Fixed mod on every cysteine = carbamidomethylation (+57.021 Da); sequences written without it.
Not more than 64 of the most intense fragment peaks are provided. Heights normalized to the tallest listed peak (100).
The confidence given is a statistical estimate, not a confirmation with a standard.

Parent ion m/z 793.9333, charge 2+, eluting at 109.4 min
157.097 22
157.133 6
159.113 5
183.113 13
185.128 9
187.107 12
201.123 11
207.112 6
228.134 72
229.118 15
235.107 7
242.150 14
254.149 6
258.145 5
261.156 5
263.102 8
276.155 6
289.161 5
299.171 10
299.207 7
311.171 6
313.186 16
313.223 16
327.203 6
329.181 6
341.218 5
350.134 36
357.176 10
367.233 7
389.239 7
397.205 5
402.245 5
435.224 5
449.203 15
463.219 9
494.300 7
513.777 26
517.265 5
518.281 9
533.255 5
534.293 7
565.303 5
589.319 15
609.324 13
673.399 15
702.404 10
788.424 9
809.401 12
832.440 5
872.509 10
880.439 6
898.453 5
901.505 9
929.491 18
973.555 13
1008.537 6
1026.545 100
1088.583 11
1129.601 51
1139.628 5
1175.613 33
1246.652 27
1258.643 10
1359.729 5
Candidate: VGALASDTGLLAEIEK, high
Chemical formula: C69H119N17O25 | Theoretical neutral mass: 1585.8563 Da | Error: -2.7 ppm | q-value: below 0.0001 | Observed mass: 1585.852 Da | Order taken from the database: V1-G2, G9-L10, E15-K16
Assigned peaks: 157.097 is b2 | 228.134 is b3 | 242.150 is GAL internal | 258.145 is y2-H2O | 276.155 is y2 | 313.186 is GALA internal | 313.223 is a4 | 341.218 is b4 | 389.239 is y3 | 518.281 is y4 | 589.319 is y5 | 702.404 is y6 | 872.509 is y8 | 973.555 is y9 | 1088.583 is y10 | 1175.613 is y11 | 1246.652 is y12 | 1359.729 is y13
Further peaks fit a co-eluting peptide: VSFDLPPSLVDAEAK, 2+, precursor 794.41. Ions: 187.107 is b2 | 449.203 is b4 | 533.255 is y5 | 832.440 is y8 | 929.491 is y9 | 1026.545 is y10 | 1139.628 is y11

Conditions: The study covers Alteromonas macleodii and Ruegeria pomeroyi DSS-3. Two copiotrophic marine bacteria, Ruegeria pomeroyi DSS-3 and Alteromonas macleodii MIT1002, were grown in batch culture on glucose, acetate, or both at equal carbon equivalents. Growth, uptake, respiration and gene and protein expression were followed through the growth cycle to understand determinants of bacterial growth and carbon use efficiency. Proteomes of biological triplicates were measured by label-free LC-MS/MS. The sample: strain: DSS-3; material: cells; medium: acetate. Protease for the digest: trypsin. The instrument used was Orbitrap Fusion.